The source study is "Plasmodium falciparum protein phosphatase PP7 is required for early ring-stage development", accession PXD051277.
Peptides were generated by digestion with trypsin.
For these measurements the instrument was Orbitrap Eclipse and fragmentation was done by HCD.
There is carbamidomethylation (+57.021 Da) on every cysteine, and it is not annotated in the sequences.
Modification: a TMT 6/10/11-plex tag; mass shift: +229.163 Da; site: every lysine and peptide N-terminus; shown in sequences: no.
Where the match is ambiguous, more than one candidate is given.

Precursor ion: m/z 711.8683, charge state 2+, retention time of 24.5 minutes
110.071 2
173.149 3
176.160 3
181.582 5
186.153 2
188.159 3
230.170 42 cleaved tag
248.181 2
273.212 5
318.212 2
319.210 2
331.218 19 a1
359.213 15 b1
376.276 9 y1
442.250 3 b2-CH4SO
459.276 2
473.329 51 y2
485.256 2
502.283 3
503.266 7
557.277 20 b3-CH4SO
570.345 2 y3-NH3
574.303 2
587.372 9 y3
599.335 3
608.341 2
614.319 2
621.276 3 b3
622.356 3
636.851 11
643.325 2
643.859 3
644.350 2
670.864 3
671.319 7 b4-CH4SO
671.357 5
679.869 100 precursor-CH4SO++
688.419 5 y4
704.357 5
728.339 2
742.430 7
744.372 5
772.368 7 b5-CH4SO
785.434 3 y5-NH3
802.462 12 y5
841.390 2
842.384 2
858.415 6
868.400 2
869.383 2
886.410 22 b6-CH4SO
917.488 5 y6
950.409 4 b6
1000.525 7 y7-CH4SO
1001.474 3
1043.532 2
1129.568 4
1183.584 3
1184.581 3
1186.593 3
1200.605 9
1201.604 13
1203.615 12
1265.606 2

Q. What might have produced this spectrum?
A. EM(ox)DNTNPK
Reliability: 0.99

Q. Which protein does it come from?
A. Rhoptry neck protein 12 (PF3D7_1017100, Q8IJM8), residues 229 to 236.

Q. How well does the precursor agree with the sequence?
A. The calculated m/z equals 711.8686; accordingly, the error equals -0.4 ppm.

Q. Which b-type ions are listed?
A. b1, b3 and b6.

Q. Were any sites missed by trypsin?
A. No site was missed.